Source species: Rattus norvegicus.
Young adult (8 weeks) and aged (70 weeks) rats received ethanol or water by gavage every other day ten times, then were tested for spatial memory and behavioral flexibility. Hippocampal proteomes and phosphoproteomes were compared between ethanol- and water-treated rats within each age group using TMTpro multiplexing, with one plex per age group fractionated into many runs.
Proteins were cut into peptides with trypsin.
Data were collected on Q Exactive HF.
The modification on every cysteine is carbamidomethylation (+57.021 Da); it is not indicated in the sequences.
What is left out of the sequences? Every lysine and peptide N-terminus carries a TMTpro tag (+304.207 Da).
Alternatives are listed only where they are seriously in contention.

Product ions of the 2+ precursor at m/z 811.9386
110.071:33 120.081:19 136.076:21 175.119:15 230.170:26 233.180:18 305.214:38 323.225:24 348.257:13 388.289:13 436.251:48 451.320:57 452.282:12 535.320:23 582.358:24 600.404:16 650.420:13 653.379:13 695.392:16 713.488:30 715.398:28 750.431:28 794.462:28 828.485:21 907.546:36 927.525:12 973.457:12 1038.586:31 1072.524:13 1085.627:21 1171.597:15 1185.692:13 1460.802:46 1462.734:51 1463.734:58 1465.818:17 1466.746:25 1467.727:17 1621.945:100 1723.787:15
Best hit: FVVYNVYMAGR, probability 90%
Molecular formula: C70[13C]7H116N16[15N]2O18S
Calculated mass: 1621.8611 Da
Precursor mass error: +0.9 ppm
Bond coverage: 5 of 10
From protein: Sorting nexin-27 (Snx27, Q8K4V4)
Protein positions: 178-188
Precursor neutral mass: 1621.863 Da
Residues whose order the peaks leave open: Y4-N5, V6-G10
Annotation:
305.21	intact tag
136.08	Y immonium
120.08	F immonium
175.12	y(1)
1171.60	y(10)
1072.52	y(9)
650.42	b(3)
452.28	b(1)
973.46	y(8)
927.53	b(5)